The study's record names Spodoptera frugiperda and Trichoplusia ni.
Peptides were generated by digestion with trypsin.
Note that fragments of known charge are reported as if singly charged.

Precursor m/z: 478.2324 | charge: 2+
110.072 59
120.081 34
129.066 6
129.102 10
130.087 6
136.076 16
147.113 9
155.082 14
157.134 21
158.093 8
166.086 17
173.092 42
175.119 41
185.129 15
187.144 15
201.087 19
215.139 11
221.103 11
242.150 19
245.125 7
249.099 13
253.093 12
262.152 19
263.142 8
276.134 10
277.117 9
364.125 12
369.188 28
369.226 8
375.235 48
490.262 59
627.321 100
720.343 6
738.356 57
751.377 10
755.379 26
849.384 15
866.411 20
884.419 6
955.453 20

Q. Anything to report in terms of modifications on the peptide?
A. No.

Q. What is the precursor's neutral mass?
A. With 1.00728 as the proton mass, (m/z − 1.00728) × 2 = 954.450 Da.

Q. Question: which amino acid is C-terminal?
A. R = arginine.

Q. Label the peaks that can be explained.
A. 175.119 y1 +R; 262.152 y2 +S; 375.235 y3 +I; 490.262 y4 +D; 627.321 y5 +H; 755.379 y6 +Q; 884.419 y7 +E; 201.087 b2 +AE; 158.093 y1-NH3; 245.125 y2-NH3; 738.356 y6-NH3; 369.188 y6-H2O++; 866.411 y7-H2O; 173.092 a2; 955.453 parent; 253.093 internal-HD; 110.072 Imm-H

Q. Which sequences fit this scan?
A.
1. AEQHDISR 99%

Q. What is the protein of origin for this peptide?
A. Charged multivesicular body protein 4 (Snf7, A0A1V0JHU9, Spodoptera frugiperda), residues 133 to 140 (shared; other genes: 2).

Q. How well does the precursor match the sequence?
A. Theoretical m/z 478.2332; mass error -1.7 ppm.